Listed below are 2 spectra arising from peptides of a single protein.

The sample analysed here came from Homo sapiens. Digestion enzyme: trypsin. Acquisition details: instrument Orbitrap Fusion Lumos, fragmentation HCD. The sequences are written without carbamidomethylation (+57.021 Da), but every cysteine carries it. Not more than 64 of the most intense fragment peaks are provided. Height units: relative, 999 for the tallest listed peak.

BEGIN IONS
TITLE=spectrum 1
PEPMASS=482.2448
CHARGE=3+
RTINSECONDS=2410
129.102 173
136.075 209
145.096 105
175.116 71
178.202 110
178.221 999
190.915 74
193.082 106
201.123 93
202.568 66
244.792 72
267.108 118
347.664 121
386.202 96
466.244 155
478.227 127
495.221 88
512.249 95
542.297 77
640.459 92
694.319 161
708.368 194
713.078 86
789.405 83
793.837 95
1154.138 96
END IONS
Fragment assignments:
* 175.116 = y1 +R
* 466.244 = y3 +YQ
* 708.368 = y5 +EL
* 267.108 = b2 +HE
* 495.221 = b4 +EV
* 136.075 = Imm-Y
Assignment: HEEVK(+114.04)ELYQR
Estimated confidence: 99%

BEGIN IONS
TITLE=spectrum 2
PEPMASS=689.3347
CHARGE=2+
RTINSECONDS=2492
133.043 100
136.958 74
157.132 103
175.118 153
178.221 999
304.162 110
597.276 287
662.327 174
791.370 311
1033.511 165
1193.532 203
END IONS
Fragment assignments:
* 175.118 = y1 +R
* 304.162 = y2 +E
* 662.327 = y5 +CVV
* 791.370 = y6 +E
* 1033.511 = y7 +K(+114.04)
* 1193.532 = y8 +C
* 597.276 = y8++
* 157.132 = a2
* 133.043 = Imm-C(cam)
Assignment: ALCK(+114.04)ECVVER
Estimated confidence: 99%

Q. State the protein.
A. Ubiquitin carboxyl-terminal hydrolase 48 (USP48, Q86UV5).

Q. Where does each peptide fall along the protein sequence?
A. HEEVKELYQR (469-478), ALCKECVVER (552-561).

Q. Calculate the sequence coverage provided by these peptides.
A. 20 of 1035 residues (2%).